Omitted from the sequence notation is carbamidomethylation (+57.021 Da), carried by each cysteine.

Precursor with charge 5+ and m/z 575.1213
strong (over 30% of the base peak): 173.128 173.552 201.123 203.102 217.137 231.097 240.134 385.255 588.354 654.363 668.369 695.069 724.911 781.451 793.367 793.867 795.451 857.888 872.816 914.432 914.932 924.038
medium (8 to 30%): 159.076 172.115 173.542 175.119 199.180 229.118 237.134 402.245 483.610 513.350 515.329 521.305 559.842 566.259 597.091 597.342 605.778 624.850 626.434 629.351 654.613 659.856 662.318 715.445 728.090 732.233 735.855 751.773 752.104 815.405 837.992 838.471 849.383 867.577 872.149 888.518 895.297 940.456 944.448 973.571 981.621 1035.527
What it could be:
* GTVTEMAVHVATILLCGHNQILKPLR: 99%
Mods: only the fixed ones
Molecular formula: C126H215N37O35S2
Monoisotopic mass: 2870.5623 Da
Mass error: +2.7 ppm
Cleavages seen: 22 of 25
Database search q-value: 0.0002
Order taken from the database: G1-T2, Q20-I21, P24-L25
Fragment assignments: 159.076 (b2) | 173.128 (int. TV-CO) | 175.119 (y1) | 201.123 (int. TV) | 203.102 (int. TE-CO) | 231.097 (int. TE) | 237.134 (int. VH) | 240.134 (b3-H2O) | 385.255 (y3) | 483.610 (y12³⁺) | 513.350 (y4) | 521.305 (y13³⁺) | 559.842 (y9²⁺) | 588.354 (y10²⁺) | 626.434 (y5) | 659.856 (y11-NH3²⁺) | 668.369 (y11²⁺) | 695.069 (y18³⁺) | 724.911 (y12²⁺) | 728.090 (y19³⁺) | 751.773 (y20³⁺) | 752.104 (y20³⁺ 13C) | 781.451 (y13²⁺) | 795.451 (y21³⁺) | 837.992 (y14²⁺) | 838.471 (y22³⁺) | 867.577 (y7) | 872.149 (y23³⁺) | 888.518 (y15²⁺) | 924.038 (y16²⁺) | 973.571 (y17²⁺) | 981.621 (y8)

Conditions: The sample originates from Mus musculus. The study tests whether monoclonal anti-citrullinated protein antibodies from rheumatoid arthritis patients are pathogenic or protective in mouse arthritis models. For this dataset, proteins from LPS-stimulated mouse macrophages were immunoprecipitated with biotinylated monoclonal antibodies (E4, the L2 antibody and the E4 mutant) to compare which proteins each antibody binds. Recorded for this sample: material: macrophage protein extract; treatment: LPS stimulation overnight; dose: 500 ng/ml LPS; extract: immunoprecipitation with biotinylated monoclonal antibody. Protein digestion was performed with trypsin. Precursors were fragmented using HCD; instrument: Orbitrap Fusion Lumos.